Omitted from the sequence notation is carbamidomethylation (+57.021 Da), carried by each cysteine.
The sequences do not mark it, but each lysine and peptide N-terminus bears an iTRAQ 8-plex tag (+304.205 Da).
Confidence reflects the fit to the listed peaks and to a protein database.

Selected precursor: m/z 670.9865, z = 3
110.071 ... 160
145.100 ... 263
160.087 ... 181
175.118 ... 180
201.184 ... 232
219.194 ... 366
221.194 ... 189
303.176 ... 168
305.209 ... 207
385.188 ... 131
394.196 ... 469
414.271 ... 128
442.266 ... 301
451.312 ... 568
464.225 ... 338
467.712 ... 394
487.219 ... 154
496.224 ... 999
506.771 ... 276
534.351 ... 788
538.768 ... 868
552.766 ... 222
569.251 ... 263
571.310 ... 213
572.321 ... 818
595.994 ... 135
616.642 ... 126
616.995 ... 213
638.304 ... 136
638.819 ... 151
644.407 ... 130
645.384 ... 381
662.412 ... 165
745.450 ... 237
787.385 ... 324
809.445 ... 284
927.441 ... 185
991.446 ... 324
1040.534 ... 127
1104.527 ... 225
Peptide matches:
1. HETDM[Oxidation]GIM[Oxidation]QT[Phospho]K (99%)
Modifications: oxidation on M5, oxidation on M8 and phosphorylation on T10
Formula: C66[13C]14H136N21[15N]2O30PS2
Source protein: Uncharacterized protein (PHATRDRAFT_25067, B7FR38)
Species: Phaeodactylum tricornutum
Observed mass: 2009.938 Da
Fragment matches:
110.071 ... 160 (Imm-H)
145.100 ... 263 (?)
160.087 ... 181 (?)
175.118 ... 180 (?)
201.184 ... 232 (?)
219.194 ... 366 (?)
221.194 ... 189 (?)
303.176 ... 168 (?)
305.209 ... 207 (cleaved tag)
385.188 ... 131 (b4-H2O++)
394.196 ... 469 (b4++)
414.271 ... 128 (a1)
442.266 ... 301 (b1)
451.312 ... 568 (y1)
464.225 ... 338 (?)
467.712 ... 394 (b5++)
487.219 ... 154 (b6-H2O++)
496.224 ... 999 (b6++)
506.771 ... 276 (?)
534.351 ... 788 (y2-H3PO4)
538.768 ... 868 (?)
552.766 ... 222 (b7++)
569.251 ... 263 (?)
571.310 ... 213 (b2)
572.321 ... 818 (?)
595.994 ... 135 (?)
616.642 ... 126 (?)
616.995 ... 213 (?)
638.304 ... 136 (?)
638.819 ... 151 (?)
644.407 ... 130 (?)
645.384 ... 381 (?)
662.412 ... 165 (y3-H3PO4)
745.450 ... 237 (?)
787.385 ... 324 (b4)
809.445 ... 284 (y4-H3PO4)
927.441 ... 185 (b6-CH4SO)
991.446 ... 324 (b6)
1040.534 ... 127 (?)
1104.527 ... 225 (b7)

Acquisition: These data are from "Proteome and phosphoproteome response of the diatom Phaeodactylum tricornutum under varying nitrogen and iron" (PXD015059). Sample from Phaeodactylum tricornutum. Sample details: material: cells. Cleavage enzyme: trypsin. The experiment used LTQ Orbitrap Velos as its mass spectrometer.